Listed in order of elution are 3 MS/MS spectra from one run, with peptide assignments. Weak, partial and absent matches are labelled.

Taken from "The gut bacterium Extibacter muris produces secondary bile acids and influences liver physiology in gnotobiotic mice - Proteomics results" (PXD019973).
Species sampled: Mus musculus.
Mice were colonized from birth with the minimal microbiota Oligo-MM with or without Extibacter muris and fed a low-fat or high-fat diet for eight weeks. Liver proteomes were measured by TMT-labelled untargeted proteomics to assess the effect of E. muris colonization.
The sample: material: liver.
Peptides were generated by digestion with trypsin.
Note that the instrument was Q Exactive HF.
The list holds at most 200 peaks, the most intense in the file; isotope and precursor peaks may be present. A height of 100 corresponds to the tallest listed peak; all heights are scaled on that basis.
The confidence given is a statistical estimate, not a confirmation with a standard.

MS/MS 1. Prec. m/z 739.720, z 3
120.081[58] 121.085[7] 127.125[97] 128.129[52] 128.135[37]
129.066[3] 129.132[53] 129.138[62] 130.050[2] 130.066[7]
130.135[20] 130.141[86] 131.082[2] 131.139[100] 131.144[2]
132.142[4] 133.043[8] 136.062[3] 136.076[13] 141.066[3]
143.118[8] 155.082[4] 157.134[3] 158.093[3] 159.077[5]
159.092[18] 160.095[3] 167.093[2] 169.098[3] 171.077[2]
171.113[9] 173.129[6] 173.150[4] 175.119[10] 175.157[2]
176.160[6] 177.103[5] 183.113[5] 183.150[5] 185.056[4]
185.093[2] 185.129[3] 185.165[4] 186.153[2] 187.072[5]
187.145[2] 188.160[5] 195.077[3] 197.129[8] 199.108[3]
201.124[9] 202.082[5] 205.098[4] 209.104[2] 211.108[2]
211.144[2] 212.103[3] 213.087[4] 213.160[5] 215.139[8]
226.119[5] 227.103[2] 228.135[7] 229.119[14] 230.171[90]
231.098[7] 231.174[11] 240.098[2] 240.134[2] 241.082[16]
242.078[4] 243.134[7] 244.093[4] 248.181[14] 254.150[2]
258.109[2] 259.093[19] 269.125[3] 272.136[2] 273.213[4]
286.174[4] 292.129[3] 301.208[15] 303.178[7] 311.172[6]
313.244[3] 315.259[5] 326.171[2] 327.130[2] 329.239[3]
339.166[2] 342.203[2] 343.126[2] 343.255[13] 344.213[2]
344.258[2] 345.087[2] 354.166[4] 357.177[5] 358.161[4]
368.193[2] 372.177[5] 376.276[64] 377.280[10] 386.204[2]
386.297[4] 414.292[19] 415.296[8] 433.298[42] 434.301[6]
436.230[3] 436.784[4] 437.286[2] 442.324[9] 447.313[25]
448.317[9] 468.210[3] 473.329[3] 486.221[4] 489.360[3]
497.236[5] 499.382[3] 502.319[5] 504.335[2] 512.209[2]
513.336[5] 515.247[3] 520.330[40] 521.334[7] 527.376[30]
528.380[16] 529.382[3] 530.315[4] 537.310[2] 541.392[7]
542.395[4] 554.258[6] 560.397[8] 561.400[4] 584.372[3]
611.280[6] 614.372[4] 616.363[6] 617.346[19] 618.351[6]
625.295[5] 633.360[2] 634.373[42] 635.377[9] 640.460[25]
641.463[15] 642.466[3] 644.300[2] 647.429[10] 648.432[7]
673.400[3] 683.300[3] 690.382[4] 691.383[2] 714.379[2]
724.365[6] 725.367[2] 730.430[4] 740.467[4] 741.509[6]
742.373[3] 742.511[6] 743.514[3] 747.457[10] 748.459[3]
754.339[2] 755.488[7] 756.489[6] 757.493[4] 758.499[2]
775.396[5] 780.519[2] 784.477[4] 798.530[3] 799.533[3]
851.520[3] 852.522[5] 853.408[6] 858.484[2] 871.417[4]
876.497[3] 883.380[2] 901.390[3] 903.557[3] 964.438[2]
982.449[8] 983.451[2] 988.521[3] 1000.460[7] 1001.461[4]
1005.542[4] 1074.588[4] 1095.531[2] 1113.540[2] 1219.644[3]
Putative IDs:
* VAGTGEGGLEELVEELNSGK(tmt) (0.99)
Matched peaks: 131.139: reporter | 127.125: reporter | 230.171: whole tag | 130.141: reporter | 376.276: y1 | 129.138: reporter | 129.132: reporter | 128.129: reporter | 433.298: y2 | 634.373: y4 | 520.330: y3 | 128.135: reporter | 130.135: reporter | 617.346: y4-NH3 | 231.174: whole tag isotope | 377.280: y1 isotope | 747.457: y5 | 171.113: b2 | 635.377: y4 isotope | 982.449: b11-H2O | 143.118: a2 | 228.135: b3 | 521.334: y3 isotope | 1000.460: b11 | 724.365: b9-H2O | 853.408: b10-H2O | 616.363: y4-H2O | 434.301: y2 isotope | 311.172: b4-H2O | 611.280: b8-H2O | 618.351: y4-NH3 isotope | 554.258: b7-H2O | 372.177: internal LEE | 357.177: internal ELN | 502.319: y3-H2O | 497.236: b6-H2O | 244.093: internal GEG | 486.221: internal EELN | 1005.542: y7 | 871.417: b10 | 358.161: internal VEE | 354.166: internal LEE-H2O | 730.430: y5-NH3 | 132.142: reporter isotope | 1001.461: b11 isotope | 876.497: y6 | 742.373: b9 | 988.521: y7-NH3 | 748.459: y5 isotope | 515.247: b6 | 131.144: reporter | 342.203: internal ELV | 1095.531: b12-H2O | 725.367: b9-H2O isotope | 1113.540: b12 | 339.166: internal ELN-H2O | 714.379: a9 | 386.204: b5 | 368.193: b5-H2O | 858.484: y6-H2O | 983.451: b11-H2O isotope

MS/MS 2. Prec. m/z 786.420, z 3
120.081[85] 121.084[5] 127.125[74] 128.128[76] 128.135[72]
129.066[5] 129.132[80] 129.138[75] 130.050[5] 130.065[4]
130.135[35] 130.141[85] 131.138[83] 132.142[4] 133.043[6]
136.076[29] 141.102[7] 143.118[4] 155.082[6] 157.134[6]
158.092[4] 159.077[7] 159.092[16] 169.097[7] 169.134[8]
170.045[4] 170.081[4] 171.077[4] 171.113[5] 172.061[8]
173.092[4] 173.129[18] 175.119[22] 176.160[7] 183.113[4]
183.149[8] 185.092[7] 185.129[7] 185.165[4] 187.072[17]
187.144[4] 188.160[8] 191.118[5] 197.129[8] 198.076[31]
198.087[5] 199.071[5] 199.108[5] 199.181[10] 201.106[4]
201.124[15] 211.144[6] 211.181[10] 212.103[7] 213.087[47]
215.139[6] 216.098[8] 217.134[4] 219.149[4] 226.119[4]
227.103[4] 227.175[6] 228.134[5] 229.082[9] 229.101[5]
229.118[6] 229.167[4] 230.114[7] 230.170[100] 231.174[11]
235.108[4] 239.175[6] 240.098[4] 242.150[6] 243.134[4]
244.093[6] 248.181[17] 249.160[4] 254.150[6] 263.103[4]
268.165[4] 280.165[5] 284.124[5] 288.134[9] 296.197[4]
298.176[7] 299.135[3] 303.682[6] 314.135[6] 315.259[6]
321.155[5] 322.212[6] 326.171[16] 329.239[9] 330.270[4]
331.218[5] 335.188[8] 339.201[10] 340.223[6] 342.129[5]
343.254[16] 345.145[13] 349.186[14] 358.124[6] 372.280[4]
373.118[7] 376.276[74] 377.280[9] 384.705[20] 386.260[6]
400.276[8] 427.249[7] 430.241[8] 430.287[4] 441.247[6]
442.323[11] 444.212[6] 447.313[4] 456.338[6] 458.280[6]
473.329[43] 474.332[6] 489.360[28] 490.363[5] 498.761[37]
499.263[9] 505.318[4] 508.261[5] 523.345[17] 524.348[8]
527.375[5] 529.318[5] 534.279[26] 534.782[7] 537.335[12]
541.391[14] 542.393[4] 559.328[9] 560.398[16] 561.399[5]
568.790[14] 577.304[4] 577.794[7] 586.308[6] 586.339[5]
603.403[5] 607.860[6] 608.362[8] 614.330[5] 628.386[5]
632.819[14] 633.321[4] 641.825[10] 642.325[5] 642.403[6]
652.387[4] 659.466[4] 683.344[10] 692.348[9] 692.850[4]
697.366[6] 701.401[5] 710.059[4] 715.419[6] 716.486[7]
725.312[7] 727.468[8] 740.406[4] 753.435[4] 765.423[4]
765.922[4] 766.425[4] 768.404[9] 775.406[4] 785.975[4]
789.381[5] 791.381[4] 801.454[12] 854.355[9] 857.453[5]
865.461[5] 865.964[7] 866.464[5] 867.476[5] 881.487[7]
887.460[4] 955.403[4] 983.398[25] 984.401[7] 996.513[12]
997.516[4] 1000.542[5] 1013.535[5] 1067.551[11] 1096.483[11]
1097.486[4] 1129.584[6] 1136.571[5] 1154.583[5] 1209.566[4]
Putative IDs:
* (tmt)-GIHC(cam)AIDASQTPDIVFASIL (0.98)
Matched peaks: 230.170: whole tag | 120.081: Imm-F | 130.141: reporter | 131.138: reporter | 129.132: reporter | 128.128: reporter | 129.138: reporter | 127.125: reporter | 128.135: reporter | 498.761: b7^2 | 130.135: reporter | 534.279: b8^2 | 384.705: b5^2 | 326.171: internal PDI | 568.790: b9-H2O^2 | 632.819: b10-H2O^2 | 349.186: b4^2 | 537.335: b3 | 996.513: b7 | 231.174: whole tag isotope | 1067.551: b8 | 683.344: b11-H2O^2 | 641.825: b10^2 | 768.404: b5 | 499.263: b7^2 isotope | 692.348: b11^2 | 400.276: b2 | 881.487: b6 | 534.782: b8^2 isotope | 577.794: b9^2 | 314.135: internal TPD | 697.366: b4 | 133.043: Imm-C(cam) | 441.247: b6^2 | 227.175: y2-H2O | 1154.583: b9 | 789.381: b13-H2O^2 | 1136.571: b9-H2O | 121.084: Imm-F isotope | 642.325: b10^2 isotope | 633.321: b10-H2O^2 isotope | 740.406: a5 | 372.280: a2 | 997.516: b7 isotope | 132.142: reporter isotope | 692.850: b11^2 isotope

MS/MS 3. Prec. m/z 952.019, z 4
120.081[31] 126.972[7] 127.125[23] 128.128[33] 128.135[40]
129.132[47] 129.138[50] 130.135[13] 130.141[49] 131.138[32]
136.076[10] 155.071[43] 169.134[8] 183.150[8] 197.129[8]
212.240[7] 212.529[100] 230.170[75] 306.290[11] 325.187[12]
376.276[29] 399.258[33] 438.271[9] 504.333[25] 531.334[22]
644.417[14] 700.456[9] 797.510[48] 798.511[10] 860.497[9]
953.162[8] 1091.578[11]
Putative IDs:
* (tmt)-STLITDGSSPINLFN(deam)TAFGLLGLGSDGQPPVQK(tmt) at M+1 (0.30)
* (tmt)-STLITDGSSPIN(deam)LFNTAFGLLGLGSDGQPPVQK(tmt) at M+1 (0.30)
* (tmt)-STLITDGSSPINLFNTAFGLLGLGSDGQPPVQK(tmt) at M+2 (0.15)
* (tmt)-STLITDGSSPINLFNTAFGLLGLGSDGQ(deam)PPVQK(tmt) at M+1 (0.10)
Deamidation and a 13C precursor both add about 1 Da.
Matched peaks, taking the likeliest candidate: 230.170: whole tag | 129.138: reporter | 130.141: reporter | 797.510: y5 | 129.132: reporter | 128.135: reporter | 128.128: reporter | 399.258: y5^2 | 131.138: reporter | 120.081: Imm-F | 376.276: y1 | 504.333: y2 | 127.125: reporter | 531.334: b3 | 644.417: b4 | 130.135: reporter | 325.187: internal PIN | 1091.578: b9 | 798.511: y5 isotope | 700.456: y4 | 438.271: internal PINL | 860.497: b6 | 169.134: internal PV-CO | 197.129: internal PV